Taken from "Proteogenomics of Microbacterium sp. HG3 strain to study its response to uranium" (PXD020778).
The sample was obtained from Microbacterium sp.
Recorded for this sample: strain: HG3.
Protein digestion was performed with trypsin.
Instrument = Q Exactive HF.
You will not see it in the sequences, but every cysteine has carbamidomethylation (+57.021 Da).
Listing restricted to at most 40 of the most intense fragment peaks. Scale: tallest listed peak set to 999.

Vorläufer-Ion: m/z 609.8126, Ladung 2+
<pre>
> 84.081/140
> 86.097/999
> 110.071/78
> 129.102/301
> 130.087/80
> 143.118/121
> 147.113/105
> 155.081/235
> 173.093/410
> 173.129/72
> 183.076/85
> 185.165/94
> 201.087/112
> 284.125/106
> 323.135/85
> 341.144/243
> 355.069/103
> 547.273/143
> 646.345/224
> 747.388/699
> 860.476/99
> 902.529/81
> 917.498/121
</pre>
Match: EATGITVDDVAK
Posterior probability: 99%
Close rivals: nothing close
Elemental formula: C51H87N13O21
Mass error: -2.7 ppm
Share of listed intensity explained: 82%
Observed mass: 1217.611 Da
Order taken from the database: E1-A2, D8-A11
What each peak is: 86.10 = imm L/I | 747.39 = y7 | 173.09 = a2 | 129.10 = y1-H2O | 341.14 = b4-H2O | 646.35 = y6 | 547.27 = y5 | 84.08 = imm K-NH3 | 917.50 = y9 | 201.09 = b2 | 284.13 = b3-H2O | 147.11 = y1 | 860.48 = y8 | 183.08 = b2-H2O | 130.09 = y1-NH3